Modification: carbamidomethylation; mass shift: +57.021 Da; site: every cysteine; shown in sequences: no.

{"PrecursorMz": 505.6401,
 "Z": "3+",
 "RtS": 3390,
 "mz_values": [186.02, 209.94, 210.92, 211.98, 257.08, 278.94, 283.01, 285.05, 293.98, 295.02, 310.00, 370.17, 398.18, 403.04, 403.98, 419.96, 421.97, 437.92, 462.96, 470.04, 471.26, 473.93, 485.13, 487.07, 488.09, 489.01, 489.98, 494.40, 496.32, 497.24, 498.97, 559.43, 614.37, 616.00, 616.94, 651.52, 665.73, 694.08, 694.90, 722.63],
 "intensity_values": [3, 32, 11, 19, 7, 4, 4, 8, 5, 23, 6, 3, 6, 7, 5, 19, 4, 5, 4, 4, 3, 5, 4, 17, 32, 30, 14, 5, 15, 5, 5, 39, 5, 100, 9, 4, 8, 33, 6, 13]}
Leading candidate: AGGVLPNIHSVLLPK
ID confidence: near certain, 99%
Lower-ranked matches: nothing close
Monoisotopic mass: 1513.8980 Da
Mass error: +0.3 ppm
Share of listed intensity explained: 39%
Bonds covered: 6 of 14
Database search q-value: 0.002
Order not shown by the fragments: P6-S10, V11-K15
Fragment ions: 616.00 [y11++]; 559.43 [y10++]; 694.08 [y13++]; 722.63 [y14++]; 285.05 [b4]; 398.18 [b5]; 473.93 [b10++]; 186.02 [b3]

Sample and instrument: Enzymatic digestion was performed using trypsin. Fragmentation was done with CID. Fragments were measured at unit resolution, so match them within 0.5 m/z.